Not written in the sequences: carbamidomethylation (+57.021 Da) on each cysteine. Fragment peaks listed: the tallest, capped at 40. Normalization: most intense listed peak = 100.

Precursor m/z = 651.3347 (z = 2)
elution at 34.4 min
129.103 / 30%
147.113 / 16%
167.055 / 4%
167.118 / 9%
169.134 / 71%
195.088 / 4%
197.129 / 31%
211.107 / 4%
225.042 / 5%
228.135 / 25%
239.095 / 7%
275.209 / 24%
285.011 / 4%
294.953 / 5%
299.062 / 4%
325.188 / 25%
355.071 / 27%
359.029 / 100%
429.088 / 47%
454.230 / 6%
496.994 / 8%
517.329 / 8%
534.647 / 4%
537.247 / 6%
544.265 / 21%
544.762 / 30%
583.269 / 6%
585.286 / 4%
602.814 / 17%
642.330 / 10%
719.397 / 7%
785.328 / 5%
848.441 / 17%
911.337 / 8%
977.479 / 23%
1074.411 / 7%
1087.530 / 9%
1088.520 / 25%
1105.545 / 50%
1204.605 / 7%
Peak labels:
ion	m/z
y1 +K	147.113
y2 +K	275.209
y4 +LE	517.329
y6 +SD	719.397
y7 +E	848.441
y8 +E	977.479
y9 +Q	1105.545
y10 +V	1204.605
y10²⁺	602.814
b2 +PV	197.129
b3 +Q	325.188
b4 +E	454.230
b5 +E	583.269
b7 +SD	785.328
y1-H2O	129.103
y9-H2O	1087.530
y9-NH3	1088.520
y9-H2O²⁺	544.265
y9-NH3²⁺	544.762
a2	169.134
precursor-H2O²⁺	642.330
internal VQ	228.135
Ranked matches:
#1 PVQEESDLEKK, probability 0.99
Modifications: none
Error: +2.9 ppm
Intensity explained: 64%
Source protein: Cytoplasmic dynein 1 intermediate chain 2 (DYNC1I2, Q13409)
Protein positions: 46-56
Residues whose order the peaks leave open: S6-D7, L8-E9

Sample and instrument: Taxonomy: Homo sapiens. For these spectra the fragmentation method was HCD.